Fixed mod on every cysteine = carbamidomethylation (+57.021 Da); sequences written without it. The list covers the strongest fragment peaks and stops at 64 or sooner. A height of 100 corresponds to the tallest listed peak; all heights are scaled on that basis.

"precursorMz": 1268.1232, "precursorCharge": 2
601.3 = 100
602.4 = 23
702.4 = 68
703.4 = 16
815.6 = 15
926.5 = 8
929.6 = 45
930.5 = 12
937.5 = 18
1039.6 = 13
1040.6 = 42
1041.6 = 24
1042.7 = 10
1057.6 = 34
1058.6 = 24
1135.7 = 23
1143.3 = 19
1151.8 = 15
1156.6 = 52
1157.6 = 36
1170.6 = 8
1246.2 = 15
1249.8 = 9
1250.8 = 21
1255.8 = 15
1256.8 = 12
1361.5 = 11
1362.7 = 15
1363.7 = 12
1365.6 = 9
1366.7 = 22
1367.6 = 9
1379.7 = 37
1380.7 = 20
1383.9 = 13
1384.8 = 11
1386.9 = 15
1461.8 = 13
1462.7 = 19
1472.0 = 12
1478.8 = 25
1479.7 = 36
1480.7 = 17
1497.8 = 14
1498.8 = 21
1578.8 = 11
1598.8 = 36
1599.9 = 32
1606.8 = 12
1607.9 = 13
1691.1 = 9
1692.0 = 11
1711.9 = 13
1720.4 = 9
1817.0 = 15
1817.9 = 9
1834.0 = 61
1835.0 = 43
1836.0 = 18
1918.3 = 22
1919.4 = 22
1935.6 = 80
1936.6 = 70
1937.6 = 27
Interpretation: DYMIDWITNQVVQNITPDLEK (prob. 99%)
Modifications: none
Formula: C113H175N27O37S
Calculated mass: 2534.2363 Da
Precursor error: -1.8 ppm
Explained intensity: 62%
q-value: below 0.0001
Observed mass: 2534.232 Da
Fragment matches: 601.3 = y5 | 602.4 = y5 iso1 | 702.4 = y6 | 703.4 = y6 iso1 | 815.6 = y7 | 929.6 = y8 | 930.5 = y8 iso1 | 937.5 = b7 | 1039.6 = y9-H2O | 1040.6 = y9-NH3 | 1041.6 = y9-NH3 iso1 | 1057.6 = y9 | 1058.6 = y9 iso1 | 1156.6 = y10 | 1157.6 = y10 iso1 | 1255.8 = y11 | 1256.8 = y11 iso1 | 1362.7 = b11-NH3 | 1363.7 = b11-NH3 iso1 | 1379.7 = b11 | 1380.7 = b11 iso1 | 1383.9 = y12 | 1384.8 = y12 iso1 | 1478.8 = b12 | 1497.8 = y13 | 1578.8 = a13 | 1598.8 = y14 | 1599.9 = y14 iso1 | 1606.8 = b13 | 1607.9 = b13 iso1 | 1711.9 = y15 | 1817.0 = b15-NH3 | 1817.9 = b15-NH3 iso1 | 1834.0 = b15 | 1835.0 = b15 iso1

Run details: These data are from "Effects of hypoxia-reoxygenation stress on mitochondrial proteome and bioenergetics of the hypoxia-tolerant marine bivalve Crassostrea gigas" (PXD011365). Biological source: Magallana gigas. Digestion was done with trypsin. MS2 resolution: low (0.5 m/z tolerance).